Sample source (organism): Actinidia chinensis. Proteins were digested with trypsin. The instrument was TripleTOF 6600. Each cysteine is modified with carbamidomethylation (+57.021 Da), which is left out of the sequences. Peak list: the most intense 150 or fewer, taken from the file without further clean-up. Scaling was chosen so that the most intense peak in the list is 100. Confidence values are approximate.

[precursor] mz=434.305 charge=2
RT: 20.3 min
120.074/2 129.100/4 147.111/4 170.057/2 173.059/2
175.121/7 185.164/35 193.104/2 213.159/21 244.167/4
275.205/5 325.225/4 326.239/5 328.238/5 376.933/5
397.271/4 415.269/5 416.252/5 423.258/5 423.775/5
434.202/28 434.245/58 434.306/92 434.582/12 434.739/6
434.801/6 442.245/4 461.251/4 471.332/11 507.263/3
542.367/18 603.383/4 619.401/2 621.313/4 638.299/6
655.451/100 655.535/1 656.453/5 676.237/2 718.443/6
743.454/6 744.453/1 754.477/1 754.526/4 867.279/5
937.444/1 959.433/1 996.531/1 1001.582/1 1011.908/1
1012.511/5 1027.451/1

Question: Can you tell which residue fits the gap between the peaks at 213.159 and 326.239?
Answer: A gap of 113.080 fits leucine or isoleucine (L/I), residue mass 113.084.

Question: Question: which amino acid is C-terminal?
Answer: K, that is, lysine.

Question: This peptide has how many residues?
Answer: The peptide is 8 residues long.

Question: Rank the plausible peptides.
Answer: LVIAPVKK
Probability correct: 99%

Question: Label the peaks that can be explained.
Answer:
* 655.45 = y6
* 434.31 = p++
* 185.16 = a2
* 213.16 = b2
* 542.37 = y5
* 471.33 = y4
* 275.21 = y2
* 326.24 = b3
* 656.45 = y6 isotope
* 147.11 = y1
* 325.23 = int(PVK)
* 754.53 = y7

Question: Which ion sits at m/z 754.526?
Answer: m/z 754.526 is assigned as y7, that is, the last 7 residues (VIAPVKK), charge 1+.

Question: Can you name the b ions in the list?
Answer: b2 and b3.